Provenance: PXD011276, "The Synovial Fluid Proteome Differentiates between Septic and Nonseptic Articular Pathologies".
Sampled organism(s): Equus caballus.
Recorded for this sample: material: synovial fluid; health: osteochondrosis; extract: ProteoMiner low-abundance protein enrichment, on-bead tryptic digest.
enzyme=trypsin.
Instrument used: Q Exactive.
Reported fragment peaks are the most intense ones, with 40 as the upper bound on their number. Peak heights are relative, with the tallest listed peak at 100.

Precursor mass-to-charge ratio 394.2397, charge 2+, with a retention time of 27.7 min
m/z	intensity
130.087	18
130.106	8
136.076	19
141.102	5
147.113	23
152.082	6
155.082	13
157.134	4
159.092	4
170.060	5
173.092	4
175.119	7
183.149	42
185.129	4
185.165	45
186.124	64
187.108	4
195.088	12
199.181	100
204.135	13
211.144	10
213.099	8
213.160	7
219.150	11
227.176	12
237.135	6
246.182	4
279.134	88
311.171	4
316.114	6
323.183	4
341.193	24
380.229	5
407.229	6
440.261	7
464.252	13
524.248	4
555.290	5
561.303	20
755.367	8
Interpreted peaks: {"y2 +PY": 279.134, "y3 +K": 407.229, "y4 +G": 464.252, "y5 +P": 561.303, "b2 +II": 227.176, "a2": 199.181, "int(PGKP)": 380.229, "immonium Y": 136.076}
Ranked matches:
#1 IIPGKPY	0.95
PTMs: none
Precursor mass error: +1.1 ppm
Intensity explained: 40%
Bonds covered: 4 of 6
Neutral mass: 786.465 Da
Order not shown by the fragments: P6-Y7